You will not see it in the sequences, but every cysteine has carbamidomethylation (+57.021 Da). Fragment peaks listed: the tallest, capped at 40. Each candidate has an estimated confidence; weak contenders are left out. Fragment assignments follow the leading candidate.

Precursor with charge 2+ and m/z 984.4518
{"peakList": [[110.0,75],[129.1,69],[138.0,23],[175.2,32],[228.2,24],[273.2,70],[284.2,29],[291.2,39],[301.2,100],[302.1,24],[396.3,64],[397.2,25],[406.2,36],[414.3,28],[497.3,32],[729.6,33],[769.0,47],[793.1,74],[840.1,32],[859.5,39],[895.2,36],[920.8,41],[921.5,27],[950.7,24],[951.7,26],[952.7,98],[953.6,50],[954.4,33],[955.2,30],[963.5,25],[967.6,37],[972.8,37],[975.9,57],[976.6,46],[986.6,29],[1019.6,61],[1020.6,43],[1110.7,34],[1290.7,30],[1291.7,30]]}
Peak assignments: y1-18 at 129.1, a2 at 273.2, y2 at 284.2, b2 at 301.2, b3-18 at 396.3, b3 at 414.3, b4-18 at 497.3, a8 at 921.5, precursor-18^2+ at 975.9, y9 at 1019.6, y9 M+1 at 1020.6, y12 at 1290.7, y12 M+1 at 1291.7
Peptide: HYLTYGVDGPGYETMHK (confidence 90%)
PTMs: none
Molecular formula: C89H126N22O27S
Calculated mass: 1966.8883 Da
Matched intensity: 38%
Backbone bonds with an ion: 5 of 16
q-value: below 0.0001
Protein: Uncharacterized protein (TGME49_320030, A0A125YRH1)
Protein positions: 196-212
Protein's organism: Toxoplasma gondii
Observed mass: 1966.889 Da
Order taken from the database: H1-Y2, T4-Y5, G6-D8, G9-M15, H16-K17

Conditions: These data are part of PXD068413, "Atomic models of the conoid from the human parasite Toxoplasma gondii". Source species: Toxoplasma gondii. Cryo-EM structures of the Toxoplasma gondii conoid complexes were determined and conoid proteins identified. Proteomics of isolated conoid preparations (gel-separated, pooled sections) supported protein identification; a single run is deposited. The peptides come from proteins digested with trypsin. Acquisition instrument: Orbitrap Eclipse. Fragments were measured at unit resolution, so match them within 0.5 m/z.